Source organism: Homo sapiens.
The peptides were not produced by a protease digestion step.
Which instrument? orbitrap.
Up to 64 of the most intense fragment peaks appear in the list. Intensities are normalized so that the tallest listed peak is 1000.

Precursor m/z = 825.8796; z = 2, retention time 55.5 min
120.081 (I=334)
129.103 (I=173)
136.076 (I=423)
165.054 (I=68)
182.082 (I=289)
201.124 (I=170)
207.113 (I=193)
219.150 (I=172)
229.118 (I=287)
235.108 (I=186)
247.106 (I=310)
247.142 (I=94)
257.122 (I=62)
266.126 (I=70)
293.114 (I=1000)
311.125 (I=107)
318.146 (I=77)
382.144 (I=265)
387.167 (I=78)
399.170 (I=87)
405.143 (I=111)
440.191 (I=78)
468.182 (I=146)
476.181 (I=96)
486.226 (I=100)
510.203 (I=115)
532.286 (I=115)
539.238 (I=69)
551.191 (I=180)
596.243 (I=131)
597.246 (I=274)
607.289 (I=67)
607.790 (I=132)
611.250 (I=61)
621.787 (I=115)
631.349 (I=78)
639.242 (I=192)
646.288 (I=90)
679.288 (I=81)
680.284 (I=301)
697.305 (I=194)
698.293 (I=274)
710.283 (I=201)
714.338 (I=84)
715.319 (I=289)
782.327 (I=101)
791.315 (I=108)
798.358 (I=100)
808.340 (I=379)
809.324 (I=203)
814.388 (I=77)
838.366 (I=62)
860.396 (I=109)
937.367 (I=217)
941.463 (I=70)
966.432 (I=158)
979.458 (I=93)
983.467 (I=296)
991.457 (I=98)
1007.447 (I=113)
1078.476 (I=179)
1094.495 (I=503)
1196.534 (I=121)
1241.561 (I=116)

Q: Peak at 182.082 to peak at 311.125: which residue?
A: Subtraction gives 129.043, which matches the residue mass of glutamate (E) (129.043).

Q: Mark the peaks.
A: {"182.082": "y1 +Y", "311.125": "y2 +E", "941.463": "y7", "235.108": "b2 +YA", "382.144": "b3 +M[Oxidation]", "510.203": "b4 +Q", "639.242": "b5 +E", "710.283": "b6 +A", "966.432": "b8 +KQ", "1094.495": "b9 +Q", "1241.561": "b10 +F", "293.114": "y2-18", "318.146": "b3-64", "646.288": "b6-64", "539.238": "b9-17(2+)", "207.113": "a2", "611.250": "a5", "405.143": "internal-M[Oxidation]QE", "476.181": "internal-AM[Oxidation]QE", "532.286": "internal-KQQF", "120.081": "immonium F", "136.076": "immonium Y"}

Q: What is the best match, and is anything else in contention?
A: YAM[Oxidation]QEAKQQFVEY
Certainty: 99%
Other possibilities: none